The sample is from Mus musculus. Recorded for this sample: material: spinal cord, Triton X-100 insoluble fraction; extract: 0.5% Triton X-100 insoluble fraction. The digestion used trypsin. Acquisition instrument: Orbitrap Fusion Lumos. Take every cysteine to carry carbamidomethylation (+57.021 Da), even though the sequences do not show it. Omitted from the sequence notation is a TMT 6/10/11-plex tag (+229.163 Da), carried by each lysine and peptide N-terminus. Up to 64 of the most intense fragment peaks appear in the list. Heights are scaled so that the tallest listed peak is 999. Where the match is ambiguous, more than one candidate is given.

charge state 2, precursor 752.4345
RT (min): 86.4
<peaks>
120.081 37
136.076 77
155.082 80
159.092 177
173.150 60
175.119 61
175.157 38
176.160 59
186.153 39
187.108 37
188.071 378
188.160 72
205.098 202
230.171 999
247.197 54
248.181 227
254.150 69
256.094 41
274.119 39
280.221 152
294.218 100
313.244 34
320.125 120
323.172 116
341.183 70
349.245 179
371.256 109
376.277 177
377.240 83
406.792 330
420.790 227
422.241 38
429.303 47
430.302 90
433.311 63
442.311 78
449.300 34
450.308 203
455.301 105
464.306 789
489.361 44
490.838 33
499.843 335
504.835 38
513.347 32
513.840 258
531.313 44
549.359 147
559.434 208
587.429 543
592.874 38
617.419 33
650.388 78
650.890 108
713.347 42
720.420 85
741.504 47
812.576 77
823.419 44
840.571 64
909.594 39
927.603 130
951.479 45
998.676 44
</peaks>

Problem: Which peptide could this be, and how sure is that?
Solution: KPGVSVASDW
Assignment confidence: 99%

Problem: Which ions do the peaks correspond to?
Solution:
205.098	y1 +W
320.125	y2 +D
587.429	b1 +K
741.504	b3 +PG
840.571	b4 +V
927.603	b5 +S
464.306	b5++
513.840	b6++ +V
549.359	b7++ +A
592.874	b8++ +S
650.388	b9++ +D
909.594	b5-H2O
455.301	b5-H2O++
504.835	b6-H2O++
559.434	a1
812.576	a4
254.150	internal PGV
341.183	internal PGVS
159.092	W immonium
230.171	tag ion
650.890	b9++ isotope

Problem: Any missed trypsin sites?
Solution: No.

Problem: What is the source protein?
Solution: Neutral alpha-glucosidase AB (Ganab, Q8BHN3), residues 930 to 939.